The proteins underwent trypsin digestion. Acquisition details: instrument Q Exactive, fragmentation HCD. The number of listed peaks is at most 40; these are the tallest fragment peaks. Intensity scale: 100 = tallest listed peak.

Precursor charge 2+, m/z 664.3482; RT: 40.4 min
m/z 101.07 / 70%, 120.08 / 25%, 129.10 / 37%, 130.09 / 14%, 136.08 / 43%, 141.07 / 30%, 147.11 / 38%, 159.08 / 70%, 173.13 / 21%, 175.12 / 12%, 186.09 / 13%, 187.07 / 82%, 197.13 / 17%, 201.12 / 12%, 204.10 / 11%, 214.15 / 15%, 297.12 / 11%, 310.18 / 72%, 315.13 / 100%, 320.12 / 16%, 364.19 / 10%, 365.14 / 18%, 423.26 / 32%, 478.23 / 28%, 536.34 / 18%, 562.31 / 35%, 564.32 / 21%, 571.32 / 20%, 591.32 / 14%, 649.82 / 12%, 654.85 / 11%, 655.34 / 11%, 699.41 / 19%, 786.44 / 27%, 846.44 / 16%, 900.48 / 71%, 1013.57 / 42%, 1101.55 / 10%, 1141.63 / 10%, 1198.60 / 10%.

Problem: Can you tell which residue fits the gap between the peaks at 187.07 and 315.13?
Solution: Subtraction gives 128.06, which matches the residue mass of glutamine (Q) (128.06).

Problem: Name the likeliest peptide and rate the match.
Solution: GEQINSYLIYK [near certain, 99%]

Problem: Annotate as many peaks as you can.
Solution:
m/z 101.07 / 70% Q immonium, 120.08 / 25% n/a, 129.10 / 37% y1-H2O+, 130.09 / 14% y1-NH3+, 136.08 / 43% Y immonium, 141.07 / 30% n/a, 147.11 / 38% y1+, 159.08 / 70% a2+, 173.13 / 21% n/a, 175.12 / 12% n/a, 186.09 / 13% n/a, 187.07 / 82% b2+, 197.13 / 17% n/a, 201.12 / 12% n/a, 204.10 / 11% n/a, 214.15 / 15% n/a, 297.12 / 11% b3-H2O+, 310.18 / 72% y2+, 315.13 / 100% b3+, 320.12 / 16% n/a, 364.19 / 10% int(SYL), 365.14 / 18% int(NSY), 423.26 / 32% y3+, 478.23 / 28% int(INSY), 536.34 / 18% y4+, 562.31 / 35% y9-H2O++, 564.32 / 21% n/a, 571.32 / 20% n/a, 591.32 / 14% n/a, 649.82 / 12% n/a, 654.85 / 11% n/a, 655.34 / 11% precursor-H2O++, 699.41 / 19% y5+, 786.44 / 27% y6+, 846.44 / 16% n/a, 900.48 / 71% y7+, 1013.57 / 42% y8+, 1101.55 / 10% n/a, 1141.63 / 10% y9+, 1198.60 / 10% n/a.